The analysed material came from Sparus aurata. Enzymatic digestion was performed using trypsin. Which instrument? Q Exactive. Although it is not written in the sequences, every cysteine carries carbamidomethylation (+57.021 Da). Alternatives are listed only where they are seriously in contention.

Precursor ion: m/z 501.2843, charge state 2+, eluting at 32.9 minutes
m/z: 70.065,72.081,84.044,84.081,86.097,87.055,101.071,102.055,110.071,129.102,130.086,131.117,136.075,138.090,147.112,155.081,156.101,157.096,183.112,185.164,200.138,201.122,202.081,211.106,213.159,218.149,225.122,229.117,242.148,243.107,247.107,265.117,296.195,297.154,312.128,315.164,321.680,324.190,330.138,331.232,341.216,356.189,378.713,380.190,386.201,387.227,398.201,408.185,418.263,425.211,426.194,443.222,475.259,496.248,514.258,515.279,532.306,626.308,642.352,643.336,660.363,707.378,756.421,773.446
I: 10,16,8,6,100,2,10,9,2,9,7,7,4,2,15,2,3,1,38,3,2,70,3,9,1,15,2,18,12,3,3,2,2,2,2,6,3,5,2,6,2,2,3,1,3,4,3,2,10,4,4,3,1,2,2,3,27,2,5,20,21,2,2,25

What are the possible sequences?
1. EVLQNSLAK (confidence 99%)

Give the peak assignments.
| m/z | ion |
|---|---|
| 86.097 | immonium L/I |
| 201.122 | a2 |
| 532.306 | y5 |
| 773.446 | y7 |
| 660.363 | y6 |
| 643.336 | y6-NH3 |
| 229.117 | b2 |
| 72.081 | immonium V |
| 218.149 | y2 |
| 147.112 | y1 |
| 242.148 | internal LQ |
| 101.071 | immonium Q |
| 418.263 | y4 |
| 129.102 | y1-H2O |
| 102.055 | a1 |
| 211.106 | b2-H2O |
| 84.044 | immonium E-H2O |
| 130.086 | y1-NH3 |
| 315.164 | internal NSL |
| 84.081 | immonium K-NH3 |
| 331.232 | y3 |
| 324.190 | b3-H2O |
| 642.352 | y6-H2O |
| 387.227 | y7++ |
| 443.222 | internal LQNS |
| 185.164 | internal VL-CO |
| 378.713 | y7-NH3++ |
| 243.107 | internal QN |
| 515.279 | y5-NH3 |
| 321.680 | y6-H2O++ |
| 202.081 | internal NS |
| 386.201 | internal NSLA |
| 330.138 | internal QNS |
| 200.138 | y2-H2O |
| 341.216 | internal VLQ |
| 87.055 | immonium N |
| 312.128 | internal QNS-H2O |
| 756.421 | y7-NH3 |
| 297.154 | internal NSL-H2O |
| 356.189 | internal LQN |
| 213.159 | internal VL |